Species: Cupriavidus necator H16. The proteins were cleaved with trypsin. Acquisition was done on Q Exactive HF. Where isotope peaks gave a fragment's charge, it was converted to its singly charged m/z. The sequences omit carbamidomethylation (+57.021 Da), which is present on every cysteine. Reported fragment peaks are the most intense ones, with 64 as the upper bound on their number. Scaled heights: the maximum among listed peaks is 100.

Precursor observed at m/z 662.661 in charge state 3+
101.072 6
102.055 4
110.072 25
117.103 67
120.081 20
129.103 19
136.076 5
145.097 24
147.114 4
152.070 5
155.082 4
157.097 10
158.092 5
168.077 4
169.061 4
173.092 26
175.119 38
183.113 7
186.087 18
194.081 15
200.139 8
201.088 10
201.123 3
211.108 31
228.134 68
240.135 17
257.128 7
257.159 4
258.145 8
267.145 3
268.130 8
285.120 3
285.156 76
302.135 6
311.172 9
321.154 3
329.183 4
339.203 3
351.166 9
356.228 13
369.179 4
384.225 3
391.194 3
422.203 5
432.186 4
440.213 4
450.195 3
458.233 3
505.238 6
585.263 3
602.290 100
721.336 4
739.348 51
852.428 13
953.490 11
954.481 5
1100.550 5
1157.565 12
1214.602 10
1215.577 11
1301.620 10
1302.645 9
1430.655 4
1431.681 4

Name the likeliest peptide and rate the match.
#1 VQGVTAESGGFTIHPNTDR, very high, 99%

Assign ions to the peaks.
[(175.119, "y1"), (391.194, "y3"), (505.238, "y4"), (602.290, "y5"), (739.348, "y6"), (852.428, "y7"), (953.490, "y8"), (1100.550, "y9"), (1157.565, "y10"), (1214.602, "y11"), (1301.620, "y12"), (1430.655, "y13"), (228.134, "b2"), (285.156, "b3"), (384.225, "b4"), (158.092, "y1-NH3"), (585.263, "y5-NH3"), (721.336, "y6-H2O"), (211.108, "b2-NH3"), (267.145, "b3-H2O"), (268.130, "b3-NH3"), (200.139, "a2"), (257.159, "a3"), (356.228, "a4"), (129.103, "internal GV-CO"), (145.097, "internal TA-CO"), (155.082, "internal TA-H2O"), (157.097, "internal GV"), (173.092, "internal TA"), (183.113, "internal VT-H2O"), (186.087, "internal QG"), (201.088, "internal AE"), (201.123, "internal VT"), (240.135, "internal GVT-H2O"), (258.145, "internal GVT"), (302.135, "internal TAE"), (329.183, "internal GVTA"), (101.072, "imm(Q)"), (102.055, "imm(E)"), (110.072, "imm(H)"), (120.081, "imm(F)")]